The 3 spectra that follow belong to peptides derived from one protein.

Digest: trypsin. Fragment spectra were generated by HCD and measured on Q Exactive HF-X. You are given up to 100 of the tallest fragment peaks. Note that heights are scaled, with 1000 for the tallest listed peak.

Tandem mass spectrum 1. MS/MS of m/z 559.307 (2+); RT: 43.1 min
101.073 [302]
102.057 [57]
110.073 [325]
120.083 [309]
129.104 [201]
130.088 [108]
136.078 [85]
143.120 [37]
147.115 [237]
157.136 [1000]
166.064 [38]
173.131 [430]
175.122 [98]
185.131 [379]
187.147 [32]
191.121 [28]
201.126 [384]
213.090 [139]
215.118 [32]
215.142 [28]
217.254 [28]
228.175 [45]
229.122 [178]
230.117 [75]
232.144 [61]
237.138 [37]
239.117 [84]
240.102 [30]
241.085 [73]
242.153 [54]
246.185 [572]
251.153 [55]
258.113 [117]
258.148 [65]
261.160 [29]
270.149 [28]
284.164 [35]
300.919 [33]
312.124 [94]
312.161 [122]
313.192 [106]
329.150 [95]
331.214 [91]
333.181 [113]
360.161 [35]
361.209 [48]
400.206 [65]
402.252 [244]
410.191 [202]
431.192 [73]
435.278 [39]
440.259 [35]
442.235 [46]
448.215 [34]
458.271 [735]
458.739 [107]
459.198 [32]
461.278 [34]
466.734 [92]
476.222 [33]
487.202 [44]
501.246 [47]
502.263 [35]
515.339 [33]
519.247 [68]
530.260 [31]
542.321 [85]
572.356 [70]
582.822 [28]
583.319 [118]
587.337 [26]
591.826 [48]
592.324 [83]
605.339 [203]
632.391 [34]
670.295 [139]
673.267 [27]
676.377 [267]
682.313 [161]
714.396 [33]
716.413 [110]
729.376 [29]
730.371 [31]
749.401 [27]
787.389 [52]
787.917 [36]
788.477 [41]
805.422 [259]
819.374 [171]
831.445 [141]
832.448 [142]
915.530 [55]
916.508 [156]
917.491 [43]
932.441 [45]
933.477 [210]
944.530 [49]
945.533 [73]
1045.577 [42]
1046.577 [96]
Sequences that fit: {"AIQEAFPDVK": "99%"}
Peak annotations: 101.07 is immonium Q | 102.06 is immonium E | 120.08 is immonium F | 129.10 is y1-H2O | 130.09 is y1-NH3 | 147.12 is y1 | 157.14 is a2 | 185.13 is b2 | 228.18 is y2-H2O | 246.19 is y2 | 312.16 is PDV internal | 313.19 is b3 | 329.15 is QEA internal | 360.16 is FPD internal | 440.26 is y4-H2O | 442.24 is b4 | 458.27 is y4 | 476.22 is QEAF internal | 605.34 is y5 | 676.38 is y6 | 805.42 is y7 | 933.48 is y8 | 1046.58 is y9

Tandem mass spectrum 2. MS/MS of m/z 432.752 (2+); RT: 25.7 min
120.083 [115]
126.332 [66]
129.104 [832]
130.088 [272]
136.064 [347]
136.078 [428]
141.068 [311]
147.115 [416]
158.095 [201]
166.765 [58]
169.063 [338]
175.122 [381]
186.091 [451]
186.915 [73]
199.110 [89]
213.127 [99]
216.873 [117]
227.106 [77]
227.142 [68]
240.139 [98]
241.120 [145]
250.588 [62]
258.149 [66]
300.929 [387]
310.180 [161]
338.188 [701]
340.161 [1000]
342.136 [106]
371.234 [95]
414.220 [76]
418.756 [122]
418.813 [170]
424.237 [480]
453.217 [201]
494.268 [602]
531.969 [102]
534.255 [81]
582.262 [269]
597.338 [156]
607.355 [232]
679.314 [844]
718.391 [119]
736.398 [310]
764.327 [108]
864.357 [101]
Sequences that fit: {"KEIPSYK": "99%"}
Peak annotations: 129.10 is y1-H2O | 130.09 is y1-NH3 | 136.08 is immonium Y | 147.12 is y1 | 240.14 is b2-H2O | 241.12 is b2-NH3 | 258.15 is b2 | 310.18 is y2 | 371.23 is b3 | 424.24 is precursor-NH3^2 | 494.27 is y4 | 607.36 is y5 | 718.39 is b6 | 736.40 is y6

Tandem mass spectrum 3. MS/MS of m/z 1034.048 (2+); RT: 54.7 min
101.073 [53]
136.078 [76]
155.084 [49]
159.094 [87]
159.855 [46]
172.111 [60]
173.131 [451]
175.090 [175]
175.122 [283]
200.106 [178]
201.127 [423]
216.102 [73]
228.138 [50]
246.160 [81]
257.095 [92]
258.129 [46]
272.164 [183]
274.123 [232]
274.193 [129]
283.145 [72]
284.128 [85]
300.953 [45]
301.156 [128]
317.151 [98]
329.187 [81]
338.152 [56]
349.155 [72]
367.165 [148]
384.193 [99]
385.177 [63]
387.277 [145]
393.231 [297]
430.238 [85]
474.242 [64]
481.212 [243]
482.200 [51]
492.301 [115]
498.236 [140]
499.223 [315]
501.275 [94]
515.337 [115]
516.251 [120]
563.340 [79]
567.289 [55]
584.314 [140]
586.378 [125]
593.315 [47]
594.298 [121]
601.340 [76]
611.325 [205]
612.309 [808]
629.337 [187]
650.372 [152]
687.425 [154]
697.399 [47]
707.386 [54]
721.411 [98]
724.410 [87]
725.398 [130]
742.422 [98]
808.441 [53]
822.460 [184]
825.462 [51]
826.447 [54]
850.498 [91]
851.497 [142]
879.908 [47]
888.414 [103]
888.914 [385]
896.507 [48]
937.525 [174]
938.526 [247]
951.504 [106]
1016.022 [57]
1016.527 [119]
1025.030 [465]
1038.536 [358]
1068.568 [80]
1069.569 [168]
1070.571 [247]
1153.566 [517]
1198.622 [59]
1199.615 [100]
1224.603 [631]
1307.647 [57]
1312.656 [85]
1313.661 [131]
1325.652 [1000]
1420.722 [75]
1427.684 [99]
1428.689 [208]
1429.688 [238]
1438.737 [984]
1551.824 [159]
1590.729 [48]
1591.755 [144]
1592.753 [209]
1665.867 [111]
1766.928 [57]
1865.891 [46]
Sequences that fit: {"QATTNILTADSETASAVFAR": "90%"}
Peak annotations: 101.07 is a1 | 172.11 is a2 | 175.12 is y1 | 200.11 is b2 | 216.10 is TN internal | 228.14 is NI internal | 246.16 is y2 | 283.15 is b3-H2O | 284.13 is b3-NH3 | 301.16 is b3 | 317.15 is TTN internal | 329.19 is TNI internal | 384.19 is b4-H2O | 385.18 is b4-NH3 | 393.23 is y3 | 430.24 is TTNI internal | 492.30 is y4 | 498.24 is b5-H2O | 499.22 is b5-NH3 | 516.25 is b5 | 563.34 is y5 | 601.34 is a6 | 611.33 is b6-H2O | 612.31 is b6-NH3 | 629.34 is b6 | 650.37 is y6 | 721.41 is y7 | 724.41 is b7-H2O | 725.40 is b7-NH3 | 742.42 is b7 | 822.46 is y8 | 825.46 is b8-H2O | 826.45 is b8-NH3 | 951.50 is y9 | 1025.03 is precursor-H2O^2 | 1038.54 is y10 | 1153.57 is y11 | 1224.60 is y12 | 1307.65 is y13-H2O | 1325.65 is y13 | 1420.72 is y14-H2O | 1438.74 is y14 | 1551.82 is y15 | 1665.87 is y16 | 1766.93 is y17

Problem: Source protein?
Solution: HIT family protein (hinT, A0A1D2KB85, Brochothrix thermosphacta).

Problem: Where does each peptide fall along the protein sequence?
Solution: KEIPSYK (14-20), QATTNILTADSETASAVFAR (47-66), AIQEAFPDVK (73-82).

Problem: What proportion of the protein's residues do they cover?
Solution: 26%, that is 37 of 144 residues.